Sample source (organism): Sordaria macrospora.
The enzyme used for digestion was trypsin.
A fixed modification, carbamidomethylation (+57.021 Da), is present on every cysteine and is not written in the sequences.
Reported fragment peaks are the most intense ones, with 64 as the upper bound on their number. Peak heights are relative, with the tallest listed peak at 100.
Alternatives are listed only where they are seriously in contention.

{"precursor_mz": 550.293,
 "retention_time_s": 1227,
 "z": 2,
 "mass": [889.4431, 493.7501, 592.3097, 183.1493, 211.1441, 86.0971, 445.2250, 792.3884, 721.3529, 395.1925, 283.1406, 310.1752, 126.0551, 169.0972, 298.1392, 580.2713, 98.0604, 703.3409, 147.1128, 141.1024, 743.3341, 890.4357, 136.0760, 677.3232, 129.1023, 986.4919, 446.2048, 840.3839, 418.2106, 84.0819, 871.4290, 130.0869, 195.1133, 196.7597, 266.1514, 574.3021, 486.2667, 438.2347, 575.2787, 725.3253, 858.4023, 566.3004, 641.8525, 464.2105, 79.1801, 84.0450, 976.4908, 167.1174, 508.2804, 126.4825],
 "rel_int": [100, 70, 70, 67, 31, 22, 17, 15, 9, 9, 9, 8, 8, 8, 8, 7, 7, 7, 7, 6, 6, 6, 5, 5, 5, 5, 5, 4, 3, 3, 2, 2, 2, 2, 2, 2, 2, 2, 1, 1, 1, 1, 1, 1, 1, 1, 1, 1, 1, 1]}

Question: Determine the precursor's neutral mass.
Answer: 1098.571 Da [(m/z − 1.00728) × 2].

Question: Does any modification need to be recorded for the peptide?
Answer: No, nothing to report.

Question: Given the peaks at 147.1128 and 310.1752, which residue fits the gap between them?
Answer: Gap: 163.0624 | Match: tyrosine (Y) | Residue mass: 163.0633

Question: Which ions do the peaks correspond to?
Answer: {"889.44": "y8", "493.75": "y9(2+)", "592.31": "y5", "183.15": "a2", "211.14": "b2", "86.10": "imm(L/I)", "445.23": "y8(2+)", "792.39": "y7", "721.35": "y6", "395.19": "int PPAE", "283.14": "int PGQ", "310.18": "y2", "169.10": "int PA", "298.14": "int PAE", "580.27": "int PAEPGQ", "703.34": "y6-H2O", "147.11": "y1", "141.10": "int PA-CO", "136.08": "imm(Y)", "129.10": "y1-H2O", "986.49": "y9", "446.20": "int PGQY", "84.08": "imm(K-NH3)", "871.43": "y8-H2O", "130.09": "y1-NH3", "195.11": "int PP", "266.15": "int PPA", "438.23": "y3", "575.28": "y5-NH3", "84.05": "imm(E-H2O)", "167.12": "int PP-CO", "508.28": "b5"}

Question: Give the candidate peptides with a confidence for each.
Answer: LPPAEPGQYK
Probability: 99%

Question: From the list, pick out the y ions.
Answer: y1, y2, y3, y5, y6, y7, y8 and y9.

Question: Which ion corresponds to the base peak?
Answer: m/z 889.4431 represents y8, namely the last 8 residues (PAEPGQYK), charge 1+.

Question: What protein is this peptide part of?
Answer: Dolichyl-phosphate-mannose--protein mannosyltransferase (SMACR_02375, A0A8S8ZR10), residues 537 to 546.

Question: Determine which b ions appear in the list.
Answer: b2 and b5.